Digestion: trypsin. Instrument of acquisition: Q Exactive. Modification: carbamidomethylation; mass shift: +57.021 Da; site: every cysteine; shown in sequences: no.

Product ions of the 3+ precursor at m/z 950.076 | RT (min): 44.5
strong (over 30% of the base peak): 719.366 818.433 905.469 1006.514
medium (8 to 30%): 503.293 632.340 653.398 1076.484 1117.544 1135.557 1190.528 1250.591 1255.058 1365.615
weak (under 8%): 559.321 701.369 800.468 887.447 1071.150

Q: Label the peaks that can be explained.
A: 503.293 y4; 632.340 y5; 719.366 y6; 818.433 y7; 905.469 y8; 1006.514 y9; 1135.557 y10; 1250.591 y11; 1365.615 y12; 653.398 b6; 800.468 b7; 887.447 y8-H2O; 1117.544 y10-H2O; 1255.058 y23-H3PO4++

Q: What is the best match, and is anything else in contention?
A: LQKPSVFGNDS[+79.9663]DDDDETSVSESLQR
Est. probability: 0.98

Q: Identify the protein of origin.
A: Nuclear speckle splicing regulatory protein 1 (NSRP1, Q9H0G5), residues 23 to 47.

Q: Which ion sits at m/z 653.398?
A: m/z 653.398 represents b6, namely the first 6 residues (LQKPSV), charge 1+.

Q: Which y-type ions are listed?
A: y4, y5, y6, y7, y8, y9, y10, y11 and y12.

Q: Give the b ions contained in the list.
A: b6 and b7.